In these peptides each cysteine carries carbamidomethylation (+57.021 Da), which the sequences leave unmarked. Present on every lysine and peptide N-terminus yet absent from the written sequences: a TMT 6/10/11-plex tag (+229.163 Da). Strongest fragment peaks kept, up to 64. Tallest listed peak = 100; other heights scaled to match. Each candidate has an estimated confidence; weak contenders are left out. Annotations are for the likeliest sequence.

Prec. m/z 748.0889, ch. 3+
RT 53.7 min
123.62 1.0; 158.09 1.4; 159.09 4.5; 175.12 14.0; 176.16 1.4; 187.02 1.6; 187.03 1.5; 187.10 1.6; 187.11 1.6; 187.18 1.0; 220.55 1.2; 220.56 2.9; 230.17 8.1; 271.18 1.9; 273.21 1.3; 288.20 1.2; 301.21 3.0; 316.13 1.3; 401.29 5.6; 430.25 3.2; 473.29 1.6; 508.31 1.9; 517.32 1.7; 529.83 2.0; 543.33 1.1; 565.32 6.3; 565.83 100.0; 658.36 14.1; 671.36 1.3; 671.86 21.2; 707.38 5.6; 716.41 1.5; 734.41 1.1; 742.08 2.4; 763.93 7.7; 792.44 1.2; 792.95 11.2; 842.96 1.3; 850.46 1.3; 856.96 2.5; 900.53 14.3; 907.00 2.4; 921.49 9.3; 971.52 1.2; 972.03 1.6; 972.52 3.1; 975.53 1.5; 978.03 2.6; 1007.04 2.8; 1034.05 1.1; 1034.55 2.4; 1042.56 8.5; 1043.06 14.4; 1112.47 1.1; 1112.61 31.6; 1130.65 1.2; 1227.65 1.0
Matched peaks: 175.12 = y1 +R | 288.20 = y2 +L | 401.29 = y3 +I | 716.41 = y5 +WE | 900.53 = y7 +AI | 1112.61 = y9 +PD | 1227.65 = y10 +D | 792.95 = y11^2 +K | 850.46 = y12^2 +D | 907.00 = y13^2 +L | 971.52 = y14^2 +E | 301.21 = b1 +A | 430.25 = b2 +E | 543.33 = b3 +L | 658.36 = b4 +D | 508.31 = b5^2 +K | 1130.65 = b6 +D | 565.83 = b6^2 | 671.86 = b8^2 +PD | 707.38 = b9^2 +A | 763.93 = b10^2 +I | 856.96 = b11^2 +W | 921.49 = b12^2 +E | 978.03 = b13^2 +I | 158.09 = y1-17 | 271.18 = y2-17 | 273.21 = a1 | 742.08 = precursor-18^3 | 316.13 = internal WE | 473.29 = internal DK | 159.09 = immonium W | 230.17 = intact tag | 972.03 = y14^2 isotope | 972.52 = y14^2 2nd isotope
Best hit: AELDKDPDAIWEILR [confident]
Mods: only the fixed ones | Mass error: +1.7 ppm | Source protein: Tryptophan--tRNA ligase (trpS, A0A6P1ZBC1) | Residues: 292-306 | Measured neutral mass: 2241.245 Da

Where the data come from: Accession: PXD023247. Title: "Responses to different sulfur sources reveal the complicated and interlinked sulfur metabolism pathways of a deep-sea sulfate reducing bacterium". Taxon: Oceanidesulfovibrio marinus. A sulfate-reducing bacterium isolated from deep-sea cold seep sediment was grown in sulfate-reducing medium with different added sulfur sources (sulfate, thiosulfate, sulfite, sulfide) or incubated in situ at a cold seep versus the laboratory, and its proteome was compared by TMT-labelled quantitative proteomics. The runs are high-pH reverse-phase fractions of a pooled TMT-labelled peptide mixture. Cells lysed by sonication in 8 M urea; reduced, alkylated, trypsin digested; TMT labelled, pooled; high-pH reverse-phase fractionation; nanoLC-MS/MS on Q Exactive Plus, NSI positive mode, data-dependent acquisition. Proteins were cut into peptides with trypsin. Fragmentation was carried out by HCD, with Q Exactive Plus as the instrument.